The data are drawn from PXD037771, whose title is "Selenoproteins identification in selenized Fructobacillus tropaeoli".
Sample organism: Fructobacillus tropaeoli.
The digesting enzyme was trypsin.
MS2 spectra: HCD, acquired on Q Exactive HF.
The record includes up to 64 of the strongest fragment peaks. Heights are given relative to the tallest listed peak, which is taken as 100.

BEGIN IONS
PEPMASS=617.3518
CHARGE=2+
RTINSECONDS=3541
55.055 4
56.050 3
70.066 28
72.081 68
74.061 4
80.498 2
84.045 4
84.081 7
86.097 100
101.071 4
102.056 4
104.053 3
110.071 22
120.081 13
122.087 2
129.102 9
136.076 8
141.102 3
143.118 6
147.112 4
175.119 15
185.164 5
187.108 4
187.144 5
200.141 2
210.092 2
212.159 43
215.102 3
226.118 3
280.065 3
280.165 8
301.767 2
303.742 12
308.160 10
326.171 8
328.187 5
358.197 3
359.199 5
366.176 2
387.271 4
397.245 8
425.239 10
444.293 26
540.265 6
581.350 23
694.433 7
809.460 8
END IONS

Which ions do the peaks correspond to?
175.12 y1 +R; 387.27 y3 +VI; 444.29 y4 +G; 581.35 y5 +H; 694.43 y6 +I; 809.46 y7 +D; 326.17 b3 +[Gln->pyro-Glu]-QTL; 425.24 b4 +V; 540.27 b5 +D; 308.16 b3-H2O; 84.05 a1; 397.25 a4; 187.11 int. VD-CO; 215.10 int. VD; 328.19 int. LVD; 366.18 int. DIH; 72.08 immonium V; 74.06 immonium T; 86.10 immonium L/I; 101.07 immonium Q; 110.07 immonium H

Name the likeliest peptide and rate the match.
1) [Gln->pyro-Glu]-QTLVDIHGVIR, confident, 99%

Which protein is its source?
Oxaloacetate decarboxylase (citM, A0A3F3HCX9), residues 211 to 221 (shared; other genes: 1).